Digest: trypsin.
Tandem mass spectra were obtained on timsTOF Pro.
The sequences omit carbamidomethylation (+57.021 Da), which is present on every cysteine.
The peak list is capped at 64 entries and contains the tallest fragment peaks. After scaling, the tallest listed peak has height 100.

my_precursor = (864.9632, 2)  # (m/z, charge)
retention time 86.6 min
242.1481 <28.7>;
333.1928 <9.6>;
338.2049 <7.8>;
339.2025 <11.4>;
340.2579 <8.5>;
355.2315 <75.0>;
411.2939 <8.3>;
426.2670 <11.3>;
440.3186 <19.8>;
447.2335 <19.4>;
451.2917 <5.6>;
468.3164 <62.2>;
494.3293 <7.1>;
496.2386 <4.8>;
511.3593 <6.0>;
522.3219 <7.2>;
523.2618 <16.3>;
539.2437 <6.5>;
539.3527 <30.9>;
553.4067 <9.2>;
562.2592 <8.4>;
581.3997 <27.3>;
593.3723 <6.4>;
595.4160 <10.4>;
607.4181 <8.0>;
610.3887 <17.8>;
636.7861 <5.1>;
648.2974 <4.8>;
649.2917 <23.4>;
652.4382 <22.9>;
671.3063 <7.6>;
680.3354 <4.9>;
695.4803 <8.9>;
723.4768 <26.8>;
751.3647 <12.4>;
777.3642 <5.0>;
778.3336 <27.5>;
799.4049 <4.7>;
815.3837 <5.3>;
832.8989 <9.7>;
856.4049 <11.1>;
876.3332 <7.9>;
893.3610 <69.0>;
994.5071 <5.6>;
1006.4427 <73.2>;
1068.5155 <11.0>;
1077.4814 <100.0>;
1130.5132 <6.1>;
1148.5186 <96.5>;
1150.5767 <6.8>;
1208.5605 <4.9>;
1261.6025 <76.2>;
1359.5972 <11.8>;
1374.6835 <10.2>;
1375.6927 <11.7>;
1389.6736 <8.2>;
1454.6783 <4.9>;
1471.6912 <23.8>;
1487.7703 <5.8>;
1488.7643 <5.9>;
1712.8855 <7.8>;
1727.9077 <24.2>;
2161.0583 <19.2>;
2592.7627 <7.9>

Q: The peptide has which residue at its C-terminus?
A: The residue is lysine (K).

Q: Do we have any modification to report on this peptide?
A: No, there is none to report.

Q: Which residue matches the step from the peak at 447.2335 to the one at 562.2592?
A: The gap is 115.0257, which matches aspartate (D), residue mass 115.0269.

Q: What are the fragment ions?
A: y2 +WK 333.1928, y3 +N 447.2335, y4 +D 562.2592, y5 +S 649.2917, y6 +E 778.3336, y7 +D 893.3610, y8 +L 1006.4427, y9 +A 1077.4814, y9++ 539.2437, y10 +A 1148.5186, y11 +L 1261.6025, y12 +I 1374.6835, y13 +I 1487.7703, b2 +LQ 242.1481, b3 +I 355.2315, b4 +I 468.3164, b5 +L 581.3997, b6 +A 652.4382, b7 +A 723.4768, y7-NH3 876.3332, y10-H2O 1130.5132, y14-H2O++ 799.4049, b3-NH3 338.2049, b4-NH3 451.2917, a4 440.3186, a5 553.4067, a7 695.4803, internal-IIL 340.2579, internal-IILA 411.2939, y12 isotope 1375.6927, y13 isotope 1488.7643

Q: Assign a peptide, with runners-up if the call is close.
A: LQIILAALDESDNWK [0.99]

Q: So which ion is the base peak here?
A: At m/z 1077.4814: y9, corresponding to the last 9 residues (ALDESDNWK), charge 1+.